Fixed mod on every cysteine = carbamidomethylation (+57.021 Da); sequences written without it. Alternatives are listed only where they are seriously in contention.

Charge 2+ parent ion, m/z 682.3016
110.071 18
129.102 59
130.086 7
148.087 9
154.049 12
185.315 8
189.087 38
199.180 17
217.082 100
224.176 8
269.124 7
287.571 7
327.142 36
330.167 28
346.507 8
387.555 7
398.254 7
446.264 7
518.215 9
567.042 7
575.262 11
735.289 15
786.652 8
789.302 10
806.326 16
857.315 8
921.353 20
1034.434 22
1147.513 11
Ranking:
1. SELLDACTFHGN - 99%
Elemental formula: C57H86N16O21S
Error: +0.9 ppm
Share of listed intensity explained: 62%
Residues whose order the peaks leave open: S1-E2, T8-F9, H10-N12
Peak identities:
110.071 → imm(H)
189.087 → a2
217.082 → b2
327.142 → y3
330.167 → b3
575.262 → y5
735.289 → y6
789.302 → y7-NH3
806.326 → y7
921.353 → y8
1034.434 → y9
1147.513 → y10

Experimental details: Protease used: trypsin. For these measurements the instrument was Q Exactive.